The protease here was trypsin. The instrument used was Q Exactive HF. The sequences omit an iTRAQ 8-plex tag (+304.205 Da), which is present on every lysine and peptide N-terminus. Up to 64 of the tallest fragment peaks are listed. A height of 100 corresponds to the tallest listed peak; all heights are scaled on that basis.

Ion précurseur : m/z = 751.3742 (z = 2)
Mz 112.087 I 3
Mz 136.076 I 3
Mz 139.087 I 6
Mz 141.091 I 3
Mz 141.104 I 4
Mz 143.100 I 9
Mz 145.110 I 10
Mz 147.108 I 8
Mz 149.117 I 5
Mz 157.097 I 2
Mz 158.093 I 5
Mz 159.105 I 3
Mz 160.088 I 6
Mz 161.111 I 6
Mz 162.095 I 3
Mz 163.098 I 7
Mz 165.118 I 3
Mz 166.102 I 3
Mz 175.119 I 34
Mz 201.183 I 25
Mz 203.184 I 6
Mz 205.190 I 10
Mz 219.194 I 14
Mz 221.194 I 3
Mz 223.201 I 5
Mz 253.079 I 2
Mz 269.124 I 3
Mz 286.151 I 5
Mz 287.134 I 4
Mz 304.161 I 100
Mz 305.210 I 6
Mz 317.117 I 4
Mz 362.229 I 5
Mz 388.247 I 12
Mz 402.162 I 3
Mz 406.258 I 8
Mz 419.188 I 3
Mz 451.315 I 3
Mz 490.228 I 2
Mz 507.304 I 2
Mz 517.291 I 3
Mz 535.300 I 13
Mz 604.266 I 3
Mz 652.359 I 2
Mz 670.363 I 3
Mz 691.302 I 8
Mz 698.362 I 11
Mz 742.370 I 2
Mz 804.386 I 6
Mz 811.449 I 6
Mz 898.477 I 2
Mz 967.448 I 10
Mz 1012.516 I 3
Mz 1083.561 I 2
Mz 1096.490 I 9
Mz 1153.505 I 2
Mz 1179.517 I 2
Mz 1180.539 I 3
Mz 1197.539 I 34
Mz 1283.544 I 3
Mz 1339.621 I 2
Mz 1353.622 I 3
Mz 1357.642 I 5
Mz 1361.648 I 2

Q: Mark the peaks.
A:
* 175.119 = y1 +R
* 304.161 = y2 +E
* 419.188 = y3 +D
* 490.228 = y4 +A
* 604.266 = y5 +N
* 691.302 = y6 +S
* 804.386 = y7 +L
* 967.448 = y8 +Y
* 1096.490 = y9 +E
* 406.258 = b1 +T
* 535.300 = b2 +E
* 698.362 = b3 +Y
* 811.449 = b4 +L
* 898.477 = b5 +S
* 1012.516 = b6 +N
* 1083.561 = b7 +A
* 158.093 = y1-NH3
* 286.151 = y2-H2O
* 287.134 = y2-NH3
* 402.162 = y3-NH3
* 517.291 = b2-H2O
* 507.304 = a2
* 670.363 = a3
* 742.370 = precursor-H2O²⁺
* 112.087 = Imm-R-NH3
* 136.076 = Imm-Y
* 305.210 = whole tag

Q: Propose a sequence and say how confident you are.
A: TEYLSNADER, high, 99%

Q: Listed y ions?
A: y1, y2, y3, y4, y5, y6, y7, y8 and y9.